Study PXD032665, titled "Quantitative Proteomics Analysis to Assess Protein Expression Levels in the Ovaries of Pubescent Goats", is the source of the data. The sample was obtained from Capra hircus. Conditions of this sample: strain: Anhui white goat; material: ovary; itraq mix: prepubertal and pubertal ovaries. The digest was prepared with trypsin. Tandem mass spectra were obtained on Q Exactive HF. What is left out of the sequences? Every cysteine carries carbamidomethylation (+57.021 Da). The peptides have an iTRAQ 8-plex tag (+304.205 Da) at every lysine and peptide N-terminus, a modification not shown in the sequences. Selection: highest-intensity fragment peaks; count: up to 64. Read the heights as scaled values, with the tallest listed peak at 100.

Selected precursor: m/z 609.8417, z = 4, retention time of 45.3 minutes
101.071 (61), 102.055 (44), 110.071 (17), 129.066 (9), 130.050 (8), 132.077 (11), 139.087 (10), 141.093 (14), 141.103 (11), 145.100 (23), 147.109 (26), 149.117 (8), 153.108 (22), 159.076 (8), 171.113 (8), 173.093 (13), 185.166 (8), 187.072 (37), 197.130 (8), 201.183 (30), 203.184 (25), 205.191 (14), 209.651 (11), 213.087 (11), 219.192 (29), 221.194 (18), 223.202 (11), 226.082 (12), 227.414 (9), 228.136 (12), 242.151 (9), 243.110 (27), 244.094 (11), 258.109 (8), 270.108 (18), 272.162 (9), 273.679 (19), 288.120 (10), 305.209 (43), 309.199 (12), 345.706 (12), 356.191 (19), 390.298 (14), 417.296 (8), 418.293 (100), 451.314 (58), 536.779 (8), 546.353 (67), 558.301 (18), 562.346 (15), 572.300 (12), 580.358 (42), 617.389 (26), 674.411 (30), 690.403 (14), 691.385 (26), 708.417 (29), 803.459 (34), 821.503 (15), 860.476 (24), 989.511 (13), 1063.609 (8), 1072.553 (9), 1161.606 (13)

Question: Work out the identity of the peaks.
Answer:
ion	m/z
immonium Q	101.071
immonium E	102.055
internal AG	129.066
internal GE-CO	159.076
internal AV	171.113
internal TA	173.093
internal GE	187.072
internal GEG-H2O	226.082
internal QL	242.151
internal NQ	243.110
internal GEG	244.094
internal QE	258.109
internal GET-H2O	270.108
internal TAV	272.162
internal GET	288.120
whole tag	305.209
y3-H2O(2+)	345.706
internal LNQ	356.191
a1	390.298
b1	418.293
y1	451.314
b2	546.353
y2-H2O	562.346
y2	580.358
b3	617.389
b4	674.411
y3-H2O	690.403
y3-NH3	691.385
y3	708.417
b5	803.459
y4	821.503
b6	860.476
b7	989.511
y6	1063.609
b8-H2O	1072.553
b9	1161.606

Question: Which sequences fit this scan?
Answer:
- IQAGEGETAVLNQLQEK: 0.99

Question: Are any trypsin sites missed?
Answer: There are none.

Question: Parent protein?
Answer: Early endosome antigen 1 (EEA1, A0A452FJ03), residues 594 to 610.

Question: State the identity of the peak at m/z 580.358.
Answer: The ion at m/z 580.358 is y2, corresponding to the last 2 residues (EK), charge 1+.

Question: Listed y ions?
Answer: y1, y2, y3, y4 and y6.